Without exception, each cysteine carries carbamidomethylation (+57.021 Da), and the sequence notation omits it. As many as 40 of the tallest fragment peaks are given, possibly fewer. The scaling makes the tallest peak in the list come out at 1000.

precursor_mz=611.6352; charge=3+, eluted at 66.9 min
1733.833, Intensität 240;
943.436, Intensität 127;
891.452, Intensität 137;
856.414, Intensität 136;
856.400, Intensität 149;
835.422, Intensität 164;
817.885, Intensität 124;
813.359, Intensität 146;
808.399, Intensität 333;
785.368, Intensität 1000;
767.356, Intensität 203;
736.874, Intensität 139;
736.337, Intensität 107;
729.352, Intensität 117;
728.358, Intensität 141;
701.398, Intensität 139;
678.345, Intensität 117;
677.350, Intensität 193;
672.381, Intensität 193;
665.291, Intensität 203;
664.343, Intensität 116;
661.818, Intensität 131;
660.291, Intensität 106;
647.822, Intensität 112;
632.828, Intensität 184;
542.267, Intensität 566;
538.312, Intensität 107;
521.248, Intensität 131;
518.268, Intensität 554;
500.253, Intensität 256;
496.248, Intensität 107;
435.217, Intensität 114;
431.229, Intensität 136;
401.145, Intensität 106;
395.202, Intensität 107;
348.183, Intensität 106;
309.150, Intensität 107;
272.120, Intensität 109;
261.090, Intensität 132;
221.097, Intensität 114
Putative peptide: VTVDKFEASAGWFM[Oxidation]TK
Reliability: 0.98
Elemental formula: C84H125N19O25S
Monoisotopic mass: 1831.8815 Da
Error: +1.3 ppm
Bonds covered: 8 of 15
Source protein: Porin (SAMN05444388_101124, A0A1M5FVJ1)
Protein positions: 421-436
Organism: Flavobacterium johnsoniae
Order not shown by the fragments: T2-V3, D4-A8, M14-K16
Ion assignments: y(3) (395.202), y(4) (542.267), y(5) (728.358), y(6) (785.368), y(7) (856.400), y(8) (943.436), y(13)²⁺ (767.356), y(15) (1733.833), b(6)-H2O (672.381)

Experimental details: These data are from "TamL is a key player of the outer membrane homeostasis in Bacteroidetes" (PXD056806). Origin (species): Flavobacterium johnsoniae. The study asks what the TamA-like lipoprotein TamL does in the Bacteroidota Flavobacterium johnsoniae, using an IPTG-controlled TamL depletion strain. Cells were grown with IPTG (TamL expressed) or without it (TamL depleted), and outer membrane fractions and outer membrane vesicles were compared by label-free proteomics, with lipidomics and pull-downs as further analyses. The protease here was trypsin. MS used: timsTOF Pro.